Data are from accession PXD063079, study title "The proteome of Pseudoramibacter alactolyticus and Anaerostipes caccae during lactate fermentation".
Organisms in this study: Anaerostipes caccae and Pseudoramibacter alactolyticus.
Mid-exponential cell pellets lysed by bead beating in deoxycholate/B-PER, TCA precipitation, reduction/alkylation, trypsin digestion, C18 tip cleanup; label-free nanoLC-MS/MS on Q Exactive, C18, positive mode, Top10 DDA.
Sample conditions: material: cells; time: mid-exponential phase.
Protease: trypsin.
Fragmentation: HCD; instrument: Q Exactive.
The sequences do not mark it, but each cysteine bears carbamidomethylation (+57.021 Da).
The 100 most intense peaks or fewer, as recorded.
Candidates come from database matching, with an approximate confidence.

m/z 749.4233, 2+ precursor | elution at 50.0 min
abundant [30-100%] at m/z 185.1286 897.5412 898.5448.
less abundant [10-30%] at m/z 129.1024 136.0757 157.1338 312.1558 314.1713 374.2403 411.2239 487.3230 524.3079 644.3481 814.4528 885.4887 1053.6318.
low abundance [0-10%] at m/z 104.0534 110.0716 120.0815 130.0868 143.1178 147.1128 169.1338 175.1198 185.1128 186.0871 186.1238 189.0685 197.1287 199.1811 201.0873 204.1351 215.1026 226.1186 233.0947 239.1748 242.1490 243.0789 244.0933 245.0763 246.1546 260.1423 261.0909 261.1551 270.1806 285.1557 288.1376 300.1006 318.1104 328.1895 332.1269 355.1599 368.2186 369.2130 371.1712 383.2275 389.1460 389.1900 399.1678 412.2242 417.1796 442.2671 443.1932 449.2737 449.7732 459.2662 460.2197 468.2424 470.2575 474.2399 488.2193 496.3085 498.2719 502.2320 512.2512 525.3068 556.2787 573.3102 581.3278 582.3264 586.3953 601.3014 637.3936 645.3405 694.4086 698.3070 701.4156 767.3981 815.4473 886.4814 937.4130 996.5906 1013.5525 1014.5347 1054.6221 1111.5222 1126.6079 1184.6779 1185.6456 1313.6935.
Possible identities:
1. LAEMGVPVDVIIGGK (0.99)
PTMs: none; Formula: C67H116N16O20S; Precursor error: +3.2 ppm; Matched intensity: 66%; Bonds covered: 12 of 14; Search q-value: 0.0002; Residues whose order the peaks leave open: L1-A2, P7-V8
Identified fragments: Imm-M 104.05 | y1-H2O 129.10 | y1-NH3 130.09 | y1 147.11 | a2 157.13 | internal VP-CO 169.13 | b2 185.13 | y2-H2O 186.12 | internal MG 189.07 | internal VP 197.13 | internal AE 201.09 | y2 204.14 | internal VD 215.10 | internal EM-CO 233.09 | internal EM-H2O 243.08 | internal EM 261.09 | y3 261.16 | internal MGV 288.14 | internal EMG-H2O 300.10 | internal PVD 312.16 | b3 314.17 | internal EMG 318.11 | internal DVI 328.19 | internal AEM 332.13 | y4 374.24 | internal AEMG 389.15 | internal VPVD 411.22 | internal VPVD isotope 412.22 | internal EMGV 417.18 | y9 2+ 449.27 | y9 2+ isotope 449.77 | a5 474.24 | y5 487.32 | b5 502.23 | internal PVDVI 524.31 | internal PVDVI isotope 525.31 | a6 573.31 | y6 586.40 | b6 601.30 | internal PVDVII 637.39 | y7 701.42 | y9 897.54 | y9 isotope 898.54 | y11 1053.63 | y12 1184.68